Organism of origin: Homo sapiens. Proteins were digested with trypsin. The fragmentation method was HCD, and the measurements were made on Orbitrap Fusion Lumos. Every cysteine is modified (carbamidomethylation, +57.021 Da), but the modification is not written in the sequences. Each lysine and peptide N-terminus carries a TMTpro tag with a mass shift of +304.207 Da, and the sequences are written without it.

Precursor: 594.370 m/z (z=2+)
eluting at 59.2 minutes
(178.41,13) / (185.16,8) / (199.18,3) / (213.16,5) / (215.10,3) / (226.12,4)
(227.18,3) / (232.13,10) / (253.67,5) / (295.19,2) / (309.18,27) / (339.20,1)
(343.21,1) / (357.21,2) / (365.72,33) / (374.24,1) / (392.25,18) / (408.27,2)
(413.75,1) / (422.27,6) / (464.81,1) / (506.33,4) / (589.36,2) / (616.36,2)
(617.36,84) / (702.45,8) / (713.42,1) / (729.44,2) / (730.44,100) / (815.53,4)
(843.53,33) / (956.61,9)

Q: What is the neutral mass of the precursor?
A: The neutral mass is 1186.725 Da, from (m/z − 1.00728) × 2.

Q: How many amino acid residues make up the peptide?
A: Residues: 8.

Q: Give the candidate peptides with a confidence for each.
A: SPQLILVN
Chance of being right: 99%
Next best: none found

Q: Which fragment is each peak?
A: 185.16 -> internal LV-CO, 199.18 -> internal LI-CO, 213.16 -> internal LV, 215.10 -> y(2)-NH3, 226.12 -> internal PQ, 227.18 -> internal LI, 232.13 -> y(2), 339.20 -> internal PQL, 392.25 -> b(1), 589.36 -> a(3), 617.36 -> b(3), 702.45 -> a(4), 713.42 -> b(4)-NH3, 730.44 -> b(4), 815.53 -> a(5), 843.53 -> b(5), 956.61 -> b(6)

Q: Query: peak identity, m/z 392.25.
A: The ion observed at m/z 392.25 is b(1). It represents the first residue (S), charge 1+.

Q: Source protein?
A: Ribosome-recycling factor, mitochondrial (MRRF, Q96E11), residues 140 to 147.